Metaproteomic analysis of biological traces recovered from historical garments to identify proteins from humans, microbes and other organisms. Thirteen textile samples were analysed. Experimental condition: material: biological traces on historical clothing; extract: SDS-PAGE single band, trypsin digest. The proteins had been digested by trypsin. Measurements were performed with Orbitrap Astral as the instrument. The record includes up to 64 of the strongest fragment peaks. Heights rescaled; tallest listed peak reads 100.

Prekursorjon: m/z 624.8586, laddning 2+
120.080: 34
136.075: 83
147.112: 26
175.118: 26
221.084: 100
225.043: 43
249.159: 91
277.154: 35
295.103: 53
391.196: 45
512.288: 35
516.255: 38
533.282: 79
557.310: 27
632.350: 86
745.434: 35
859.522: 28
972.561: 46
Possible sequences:
1. YLNLLVPFNR (prob. 99%)
Mods: none; Elemental formula: C60H93N15O14; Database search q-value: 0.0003
Matched peaks: imm F at 120.080 | imm Y at 136.075 | y1 at 175.118 | a2 at 249.159 | b2 at 277.154 | b3 at 391.196 | y4-NH3 at 516.255 | y4 at 533.282 | y5 at 632.350 | y6 at 745.434 | y8 at 972.561